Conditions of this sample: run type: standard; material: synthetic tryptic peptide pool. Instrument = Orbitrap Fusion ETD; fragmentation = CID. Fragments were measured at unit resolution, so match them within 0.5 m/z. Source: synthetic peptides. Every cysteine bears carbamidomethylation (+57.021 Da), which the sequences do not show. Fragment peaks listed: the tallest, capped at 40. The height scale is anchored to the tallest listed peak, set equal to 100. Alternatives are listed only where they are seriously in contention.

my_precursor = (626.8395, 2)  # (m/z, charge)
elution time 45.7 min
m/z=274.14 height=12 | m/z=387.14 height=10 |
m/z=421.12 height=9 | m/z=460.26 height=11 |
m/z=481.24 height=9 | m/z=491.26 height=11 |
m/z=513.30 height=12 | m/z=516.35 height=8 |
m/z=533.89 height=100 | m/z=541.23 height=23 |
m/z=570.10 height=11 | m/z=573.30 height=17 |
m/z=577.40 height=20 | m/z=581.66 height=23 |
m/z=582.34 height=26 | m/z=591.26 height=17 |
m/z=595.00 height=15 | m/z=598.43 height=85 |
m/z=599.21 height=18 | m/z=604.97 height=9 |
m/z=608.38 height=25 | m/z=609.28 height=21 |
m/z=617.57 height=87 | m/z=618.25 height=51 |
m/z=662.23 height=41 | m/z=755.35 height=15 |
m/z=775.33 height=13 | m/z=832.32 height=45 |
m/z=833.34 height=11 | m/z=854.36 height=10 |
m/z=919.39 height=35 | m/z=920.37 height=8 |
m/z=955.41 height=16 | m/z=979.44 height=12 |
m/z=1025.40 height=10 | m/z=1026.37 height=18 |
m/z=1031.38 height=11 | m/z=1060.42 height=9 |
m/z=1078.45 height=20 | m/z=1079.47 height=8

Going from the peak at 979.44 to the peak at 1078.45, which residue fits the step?
The spacing of 99.01 matches valine (V), whose residue mass is 99.07.

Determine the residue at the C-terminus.
R (arginine).

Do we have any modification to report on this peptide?
Yes, specifically oxidation on M8.

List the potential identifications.
VSFSGIQM(ox)LVR
Confidence in the match: 0.99

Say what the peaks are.
y2 +VR 274.14 | y3 +L 387.14 | y5 +QM(ox) 662.23 | y6 +I 775.33 | y7 +G 832.32 | y8 +S 919.39 | y9(2+) +F 533.89 | y10(2+) +S 577.40 | b4 421.12 | b6 +GI 591.26 | b9 +QM(ox)L 979.44 | b10 +V 1078.45 | b10-18 1060.42 | y8(2+) or b5-18 460.26 | parent-18(2+) 617.57 | y7 13C 833.34 | y8 13C 920.37 | b10 13C 1079.47

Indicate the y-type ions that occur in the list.
y2, y3, y5, y6, y7, y8, y9 and y10.

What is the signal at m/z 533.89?
mz=533.89; ion=y9(2+); description=the last 9 residues (FSGIQMLVR), charge 2+